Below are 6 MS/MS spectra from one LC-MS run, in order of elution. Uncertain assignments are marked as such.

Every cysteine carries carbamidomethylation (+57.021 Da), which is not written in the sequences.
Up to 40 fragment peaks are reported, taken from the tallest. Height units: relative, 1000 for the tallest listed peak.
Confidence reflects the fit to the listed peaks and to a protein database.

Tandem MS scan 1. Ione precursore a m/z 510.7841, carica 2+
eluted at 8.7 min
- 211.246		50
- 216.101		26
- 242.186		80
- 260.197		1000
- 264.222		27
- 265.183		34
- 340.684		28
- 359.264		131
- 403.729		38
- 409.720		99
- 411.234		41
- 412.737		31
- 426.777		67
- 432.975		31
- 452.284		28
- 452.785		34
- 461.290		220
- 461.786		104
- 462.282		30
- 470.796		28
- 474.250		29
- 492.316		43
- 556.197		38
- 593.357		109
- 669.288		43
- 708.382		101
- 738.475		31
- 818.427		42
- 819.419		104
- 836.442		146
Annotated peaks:
mz,ion
264.222,y2
409.720,y7-18^2
593.357,y5
708.382,y6
818.427,y7-18
819.419,y7-17
836.442,y7
Best candidate: AIQDTNNLK[Label:2H(4)]
Estimated probability: 0.99
Other contenders: nothing close
Precursor error: -1.3 ppm
Backbone bonds with an ion: 4 of 8
Organism: Homo sapiens

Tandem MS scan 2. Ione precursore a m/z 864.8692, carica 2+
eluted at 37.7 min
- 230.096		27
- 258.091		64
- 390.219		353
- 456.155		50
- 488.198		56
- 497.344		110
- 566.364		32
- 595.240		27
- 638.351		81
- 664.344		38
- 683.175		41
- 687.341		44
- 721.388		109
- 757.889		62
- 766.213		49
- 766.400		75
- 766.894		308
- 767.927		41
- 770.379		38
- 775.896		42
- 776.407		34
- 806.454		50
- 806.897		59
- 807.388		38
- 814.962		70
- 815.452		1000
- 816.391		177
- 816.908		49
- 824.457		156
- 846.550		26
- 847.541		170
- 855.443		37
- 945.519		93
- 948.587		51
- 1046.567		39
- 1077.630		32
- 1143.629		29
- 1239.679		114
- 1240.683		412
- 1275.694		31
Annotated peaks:
mz,ion
230.096,a2
258.091,b2
456.155,b4-98
497.344,y4
566.364,y5-98
664.344,y5
683.175,b5
687.341,y12-98^2
766.213,b6-18
847.541,y8-98
945.519,y8
948.587,y9-98
1046.567,y9
1077.630,y10-98
Best candidate: PCS[Phospho]EETPAIS[Phospho]PSK[Label:2H(4)]R[Label:13C(6)]
Estimated probability: 0.90
Other contenders: nothing close
Precursor error: +0.1 ppm
Backbone bonds with an ion: 5 of 13
Organism: Homo sapiens

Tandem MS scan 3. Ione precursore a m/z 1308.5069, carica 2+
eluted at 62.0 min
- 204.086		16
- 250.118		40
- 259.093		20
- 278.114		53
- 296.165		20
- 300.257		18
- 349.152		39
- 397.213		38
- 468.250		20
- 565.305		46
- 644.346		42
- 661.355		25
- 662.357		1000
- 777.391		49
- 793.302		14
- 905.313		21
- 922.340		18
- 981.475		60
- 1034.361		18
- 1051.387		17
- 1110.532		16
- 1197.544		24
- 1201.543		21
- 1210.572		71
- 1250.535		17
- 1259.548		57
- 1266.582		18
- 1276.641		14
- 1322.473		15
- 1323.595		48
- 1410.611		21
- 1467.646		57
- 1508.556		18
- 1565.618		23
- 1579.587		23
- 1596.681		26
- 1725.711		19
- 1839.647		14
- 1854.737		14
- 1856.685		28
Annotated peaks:
mz,ion
250.118,a2
259.093,int. EE
278.114,b2
296.165,y2
349.152,b3
397.213,y3
468.250,y4
565.305,y5
644.346,y6-18
662.357,y6
777.391,y7
793.302,b7
905.313,b8-17
922.340,b8
981.475,y9
1034.361,b9-17
1051.387,b9
1110.532,y10
1197.544,y11
1266.582,y12-98
1323.595,y13-98
1410.611,y14-98
1467.646,y15-98
1565.618,y15
1596.681,y16-98
1725.711,y17-98
1839.647,b17
1856.685,b18-98
Best candidate: NYAGEEEEEGSGS[Phospho]SEGFDPPATDR[Label:13C(6)]
Estimated probability: 0.85
Other contenders: NYAGEEEEEGSGSS[Phospho]EGFDPPATDR[Label:13C(6)] - 0.10; NYAGEEEEEGS[Phospho]GSSEGFDPPATDR[Label:13C(6)] - 0.05
Same sequence; the site is what is uncertain.
Precursor error: +2.9 ppm
Backbone bonds with an ion: 14 of 23
Organism: Homo sapiens

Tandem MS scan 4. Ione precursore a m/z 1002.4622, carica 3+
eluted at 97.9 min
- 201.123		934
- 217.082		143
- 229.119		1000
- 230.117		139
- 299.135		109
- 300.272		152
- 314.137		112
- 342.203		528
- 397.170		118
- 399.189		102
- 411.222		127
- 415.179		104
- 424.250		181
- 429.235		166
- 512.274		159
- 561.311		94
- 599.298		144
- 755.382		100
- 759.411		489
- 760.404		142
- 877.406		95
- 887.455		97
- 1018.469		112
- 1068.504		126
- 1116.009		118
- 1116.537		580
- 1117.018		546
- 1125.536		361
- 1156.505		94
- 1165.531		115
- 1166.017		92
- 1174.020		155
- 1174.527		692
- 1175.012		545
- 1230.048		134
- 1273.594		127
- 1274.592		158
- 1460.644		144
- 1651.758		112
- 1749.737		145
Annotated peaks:
mz,ion
201.123,a2
217.082,int. SE
229.119,b2
314.137,int. PSE
342.203,b3
411.222,b4-18
424.250,y3
429.235,b4
512.274,b5-18
561.311,y4
759.411,y6
1125.536,y21-98^2
1165.531,y21-18^2
1166.017,y21-17^2
1174.527,y21^2
1230.048,y22-17^2
1460.644,y12
1651.758,y15-98
1749.737,y15
Best candidate: DLLSTQPSETLASSDSFAS[Phospho]TQPTHSWK[Label:2H(4)]
Estimated probability: 0.55
Other contenders: DLLSTQPSETLASSDSFAST[Phospho]QPTHSWK[Label:2H(4)] - 0.15; DLLSTQPSETLASSDS[Phospho]FASTQPTHSWK[Label:2H(4)] - 0.15; another sequence or form - 0.15
Same sequence; the site is what is uncertain.
Organism: Homo sapiens

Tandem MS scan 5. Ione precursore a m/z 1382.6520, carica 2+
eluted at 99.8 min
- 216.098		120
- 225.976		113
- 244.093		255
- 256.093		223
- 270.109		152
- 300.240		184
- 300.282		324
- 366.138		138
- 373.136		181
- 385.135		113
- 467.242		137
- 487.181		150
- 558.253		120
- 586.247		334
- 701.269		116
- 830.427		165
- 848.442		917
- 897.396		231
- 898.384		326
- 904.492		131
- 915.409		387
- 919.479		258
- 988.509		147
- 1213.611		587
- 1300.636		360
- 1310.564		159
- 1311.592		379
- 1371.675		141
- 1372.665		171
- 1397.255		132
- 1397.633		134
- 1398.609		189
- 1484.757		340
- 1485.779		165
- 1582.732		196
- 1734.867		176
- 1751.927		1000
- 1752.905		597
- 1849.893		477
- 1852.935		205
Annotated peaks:
mz,ion
216.098,a2
244.093,b2
373.136,b3
467.242,y4
487.181,b4
558.253,a5
586.247,b5
701.269,b6
830.427,y8-18
848.442,y8
897.396,b8-18
898.384,b8-17
915.409,b8
919.479,y9
988.509,y10-98
1213.611,y12-98
1300.636,y13-98
1311.592,y12
1371.675,y14-98
1398.609,y13
1484.757,y15-98
1582.732,y15
1734.867,y17-18
1751.927,y18-98
1849.893,y18
Best candidate: NEENVDLTPGILASPQS[Phospho]APGNLDNSK[Label:2H(4)]
Estimated probability: 0.99
Other contenders: nothing close
Precursor error: -0.3 ppm
Backbone bonds with an ion: 12 of 25
Organism: Homo sapiens

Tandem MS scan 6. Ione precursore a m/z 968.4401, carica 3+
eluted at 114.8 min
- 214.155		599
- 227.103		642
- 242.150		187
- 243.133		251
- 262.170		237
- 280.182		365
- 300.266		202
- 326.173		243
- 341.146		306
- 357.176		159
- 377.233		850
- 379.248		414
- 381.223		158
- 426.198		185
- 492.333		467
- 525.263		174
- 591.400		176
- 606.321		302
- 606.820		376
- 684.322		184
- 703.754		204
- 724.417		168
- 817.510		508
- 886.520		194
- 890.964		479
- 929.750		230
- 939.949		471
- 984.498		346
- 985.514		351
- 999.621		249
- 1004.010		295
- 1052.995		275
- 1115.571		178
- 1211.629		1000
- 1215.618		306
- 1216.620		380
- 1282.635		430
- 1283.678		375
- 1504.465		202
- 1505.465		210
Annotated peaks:
mz,ion
243.133,b2
262.170,y2-18
280.182,y2
326.173,int. PDI
357.176,b3
379.248,y3
426.198,b4-18
492.333,y4
525.263,b5-18
591.400,y5
684.322,b7-17
886.520,y8-98
939.949,y16-98^2
984.498,y8
1052.995,y18-98^2
Best candidate: LENSVSAPEPDIS[Phospho]EEELS[Phospho]PEVIVEK[Label:2H(4)]
Estimated probability: 0.90
Other contenders: nothing close
Precursor error: +0.7 ppm
Backbone bonds with an ion: 7 of 24
Organism: Homo sapiens

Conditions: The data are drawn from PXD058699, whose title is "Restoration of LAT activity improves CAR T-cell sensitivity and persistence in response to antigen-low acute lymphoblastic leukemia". Sample organism: Homo sapiens. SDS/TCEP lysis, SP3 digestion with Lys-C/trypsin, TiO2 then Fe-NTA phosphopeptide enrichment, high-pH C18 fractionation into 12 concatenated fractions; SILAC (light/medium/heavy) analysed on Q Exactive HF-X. Proteolysis: trypsin. Acquired on Q Exactive HF-X with HCD.